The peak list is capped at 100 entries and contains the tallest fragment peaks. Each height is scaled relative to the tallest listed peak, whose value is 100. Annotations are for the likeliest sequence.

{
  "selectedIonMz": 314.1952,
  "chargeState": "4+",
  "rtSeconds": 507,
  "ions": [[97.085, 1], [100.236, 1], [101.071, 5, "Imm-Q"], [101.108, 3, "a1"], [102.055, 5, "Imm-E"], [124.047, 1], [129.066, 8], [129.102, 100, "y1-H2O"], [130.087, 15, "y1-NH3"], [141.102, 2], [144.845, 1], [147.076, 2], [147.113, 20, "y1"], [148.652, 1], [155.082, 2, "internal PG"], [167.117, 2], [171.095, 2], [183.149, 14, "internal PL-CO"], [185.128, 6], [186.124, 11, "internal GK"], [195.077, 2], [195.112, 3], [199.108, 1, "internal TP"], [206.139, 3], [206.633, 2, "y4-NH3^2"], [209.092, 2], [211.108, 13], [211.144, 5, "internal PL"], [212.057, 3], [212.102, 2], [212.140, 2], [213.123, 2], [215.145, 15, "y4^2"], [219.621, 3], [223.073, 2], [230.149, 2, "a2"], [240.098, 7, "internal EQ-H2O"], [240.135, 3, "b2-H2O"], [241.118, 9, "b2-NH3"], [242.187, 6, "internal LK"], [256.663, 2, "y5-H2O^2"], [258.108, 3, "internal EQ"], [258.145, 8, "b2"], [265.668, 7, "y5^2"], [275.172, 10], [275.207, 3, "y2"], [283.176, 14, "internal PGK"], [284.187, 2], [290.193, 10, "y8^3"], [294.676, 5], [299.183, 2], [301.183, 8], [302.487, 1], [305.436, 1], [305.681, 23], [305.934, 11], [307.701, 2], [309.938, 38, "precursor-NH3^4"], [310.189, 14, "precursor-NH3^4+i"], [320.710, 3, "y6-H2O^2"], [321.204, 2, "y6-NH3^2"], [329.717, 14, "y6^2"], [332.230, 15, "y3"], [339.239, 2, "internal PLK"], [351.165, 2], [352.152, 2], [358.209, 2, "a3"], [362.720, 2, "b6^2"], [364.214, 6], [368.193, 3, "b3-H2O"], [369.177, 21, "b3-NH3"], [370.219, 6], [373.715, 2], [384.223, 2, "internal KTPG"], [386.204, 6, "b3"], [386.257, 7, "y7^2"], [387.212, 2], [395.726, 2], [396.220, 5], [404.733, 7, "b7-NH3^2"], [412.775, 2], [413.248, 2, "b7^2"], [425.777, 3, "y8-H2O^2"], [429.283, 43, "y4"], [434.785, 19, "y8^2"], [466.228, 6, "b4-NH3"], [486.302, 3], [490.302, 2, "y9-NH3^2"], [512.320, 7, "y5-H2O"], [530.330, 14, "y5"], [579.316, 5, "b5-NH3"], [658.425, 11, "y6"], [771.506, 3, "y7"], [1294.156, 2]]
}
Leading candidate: KEQPLKTPGKK, 0.99
Modified residues: none
Chemical formula: C56H100N16O16
Error: +1.1 ppm
Cleavages seen: 9 of 10
Source protein: Parathyroid hormone-related protein (PTHLH, P12272)
Position in protein: 115-125
Species: Homo sapiens
Measured neutral mass: 1252.752 Da
Order not shown by the fragments: K1-E2

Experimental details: The origin of the sample is Homo sapiens. Experimental condition: material: breast milk. Spectra were acquired by HCD fragmentation.